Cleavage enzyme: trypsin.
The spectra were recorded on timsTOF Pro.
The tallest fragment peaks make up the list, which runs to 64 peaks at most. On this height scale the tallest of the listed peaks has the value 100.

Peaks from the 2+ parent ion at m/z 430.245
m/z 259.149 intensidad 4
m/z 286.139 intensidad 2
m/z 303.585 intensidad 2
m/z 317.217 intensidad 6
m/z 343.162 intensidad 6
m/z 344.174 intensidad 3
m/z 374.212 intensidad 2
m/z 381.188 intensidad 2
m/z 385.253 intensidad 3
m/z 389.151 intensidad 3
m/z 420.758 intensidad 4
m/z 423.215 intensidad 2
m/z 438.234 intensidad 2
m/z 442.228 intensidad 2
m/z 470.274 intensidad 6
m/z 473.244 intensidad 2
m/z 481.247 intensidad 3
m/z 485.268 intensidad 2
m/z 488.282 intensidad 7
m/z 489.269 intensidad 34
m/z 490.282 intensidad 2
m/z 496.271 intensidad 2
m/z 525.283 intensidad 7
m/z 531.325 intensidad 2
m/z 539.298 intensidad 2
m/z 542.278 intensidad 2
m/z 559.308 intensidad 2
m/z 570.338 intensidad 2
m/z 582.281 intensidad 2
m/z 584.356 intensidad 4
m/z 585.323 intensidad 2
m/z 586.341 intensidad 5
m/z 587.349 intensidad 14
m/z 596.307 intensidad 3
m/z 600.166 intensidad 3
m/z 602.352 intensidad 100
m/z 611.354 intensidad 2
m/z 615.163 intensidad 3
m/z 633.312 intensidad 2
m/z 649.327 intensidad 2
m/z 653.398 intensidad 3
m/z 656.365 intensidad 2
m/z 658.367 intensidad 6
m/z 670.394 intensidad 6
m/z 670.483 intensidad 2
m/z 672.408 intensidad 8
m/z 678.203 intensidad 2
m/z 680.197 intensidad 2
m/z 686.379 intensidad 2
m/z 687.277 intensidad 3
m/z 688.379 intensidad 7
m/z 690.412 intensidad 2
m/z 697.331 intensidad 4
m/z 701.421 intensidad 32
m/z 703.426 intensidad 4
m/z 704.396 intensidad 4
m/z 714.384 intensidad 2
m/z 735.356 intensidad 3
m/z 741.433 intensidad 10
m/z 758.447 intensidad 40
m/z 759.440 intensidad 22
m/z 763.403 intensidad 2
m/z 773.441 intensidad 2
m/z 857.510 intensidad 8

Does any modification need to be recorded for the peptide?
No modifications to list.

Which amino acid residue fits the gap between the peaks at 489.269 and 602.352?
It works out to 113.083, which fits leucine or isoleucine (L/I) (residue mass 113.084).

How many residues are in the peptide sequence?
9 residues long.

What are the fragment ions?
286.139 internal LGD; 317.217 y3; 343.162 internal GDAV; 489.269 y5; 585.323 y6-NH3; 596.307 b7-H2O; 602.352 y6; 701.421 y7; 758.447 y8

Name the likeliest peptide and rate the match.
TGVLGDAVK
Estimated confidence: highly likely